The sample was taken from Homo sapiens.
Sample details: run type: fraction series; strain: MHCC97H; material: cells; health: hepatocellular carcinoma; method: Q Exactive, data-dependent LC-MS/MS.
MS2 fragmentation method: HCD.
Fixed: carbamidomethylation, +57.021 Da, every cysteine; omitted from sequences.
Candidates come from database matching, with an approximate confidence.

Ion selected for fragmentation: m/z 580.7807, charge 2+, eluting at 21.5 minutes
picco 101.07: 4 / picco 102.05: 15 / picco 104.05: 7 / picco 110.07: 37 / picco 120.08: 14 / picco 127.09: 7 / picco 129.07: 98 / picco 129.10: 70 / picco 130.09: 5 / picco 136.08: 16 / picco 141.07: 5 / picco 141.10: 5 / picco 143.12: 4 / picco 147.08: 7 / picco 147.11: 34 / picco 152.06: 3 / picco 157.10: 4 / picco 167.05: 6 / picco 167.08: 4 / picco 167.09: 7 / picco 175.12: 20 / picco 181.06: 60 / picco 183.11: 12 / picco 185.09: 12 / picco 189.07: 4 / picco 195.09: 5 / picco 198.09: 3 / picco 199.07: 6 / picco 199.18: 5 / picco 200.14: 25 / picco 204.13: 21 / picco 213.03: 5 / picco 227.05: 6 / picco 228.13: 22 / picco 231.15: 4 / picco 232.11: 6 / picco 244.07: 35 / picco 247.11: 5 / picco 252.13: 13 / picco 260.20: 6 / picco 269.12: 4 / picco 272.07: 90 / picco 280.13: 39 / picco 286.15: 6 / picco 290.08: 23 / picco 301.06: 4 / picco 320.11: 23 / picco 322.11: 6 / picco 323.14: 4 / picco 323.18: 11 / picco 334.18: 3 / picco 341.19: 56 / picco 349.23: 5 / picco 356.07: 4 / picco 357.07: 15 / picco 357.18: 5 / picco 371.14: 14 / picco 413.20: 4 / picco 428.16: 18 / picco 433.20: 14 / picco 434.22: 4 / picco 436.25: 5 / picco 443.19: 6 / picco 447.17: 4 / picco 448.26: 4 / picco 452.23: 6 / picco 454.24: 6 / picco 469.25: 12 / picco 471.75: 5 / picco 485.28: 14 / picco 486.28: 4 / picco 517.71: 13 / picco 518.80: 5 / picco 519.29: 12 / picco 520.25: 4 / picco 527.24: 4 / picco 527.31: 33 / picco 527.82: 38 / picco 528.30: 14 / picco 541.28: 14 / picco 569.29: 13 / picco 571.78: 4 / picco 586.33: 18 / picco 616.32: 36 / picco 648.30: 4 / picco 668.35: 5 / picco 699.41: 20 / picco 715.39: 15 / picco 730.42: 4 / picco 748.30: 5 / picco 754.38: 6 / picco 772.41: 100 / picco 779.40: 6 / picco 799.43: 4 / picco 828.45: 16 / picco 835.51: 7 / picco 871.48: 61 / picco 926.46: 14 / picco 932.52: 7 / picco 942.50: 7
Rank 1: (+42.01)-SCVGVFQHGK (99%)
Precursor mass error: +2.1 ppm
Share of listed intensity explained: 43%
Neutral mass: 1159.547 Da
Stretches of unproven order: S1-C2
Labelled peaks: y1 147.11 | y2 204.13 | y3 341.19 | y4 469.25 | y5 616.32 | y6 715.39 | y7 772.41 | y8 871.48 | b2 290.08 | y1-H2O 129.10 | y1-NH3 130.09 | y3-H2O 323.18 | y4-NH3 452.23 | b2-H2O 272.07 | b3-H2O 371.14 | b4-H2O 428.16 | a1 102.05 | precursor-H2O^2+ 571.78 | int(QHG) 323.14 | imm(Q) 101.07 | imm(H) 110.07 | imm(F) 120.08